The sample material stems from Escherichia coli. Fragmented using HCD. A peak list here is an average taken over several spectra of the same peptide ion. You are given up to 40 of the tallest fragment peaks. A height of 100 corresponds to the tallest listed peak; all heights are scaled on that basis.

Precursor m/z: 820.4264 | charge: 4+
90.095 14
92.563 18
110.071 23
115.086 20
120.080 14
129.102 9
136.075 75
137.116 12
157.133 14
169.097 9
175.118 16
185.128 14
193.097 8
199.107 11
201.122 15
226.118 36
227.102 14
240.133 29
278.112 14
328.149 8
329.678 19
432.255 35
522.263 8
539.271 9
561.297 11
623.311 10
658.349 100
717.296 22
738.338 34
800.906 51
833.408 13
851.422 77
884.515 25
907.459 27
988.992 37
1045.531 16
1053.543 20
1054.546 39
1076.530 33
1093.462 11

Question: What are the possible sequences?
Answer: AIAEHTDLPQILYNVPSRTGCDLLPETVGR
Posterior probability: 99%
Runners-up: none

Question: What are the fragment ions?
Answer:
  658.349 y6
  851.422 b8
  136.075 imm(Y)
  800.906 y15²⁺
  988.992 y18²⁺
  226.118 internal PQ
  432.255 y4
  738.338 b7
  1076.530 b10
  907.459 y17²⁺
  884.515 y8
  110.071 imm(H)
  329.678 y6²⁺
  1045.531 y19²⁺
  175.118 y1
  201.122 internal TV
  227.102 internal PE
  185.128 b2
  157.133 a2
  278.112 internal YN
  833.408 b8-H2O
  561.297 y5
  199.107 internal PE-CO
  623.311 b6
  522.263 b5
  328.149 internal PET

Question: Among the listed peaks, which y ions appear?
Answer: y1, y4, y5, y6, y8, y15, y17, y18 and y19.

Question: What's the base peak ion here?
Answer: Identity of m/z 658.349: y6 - the last 6 residues (PETVGR), charge 1+.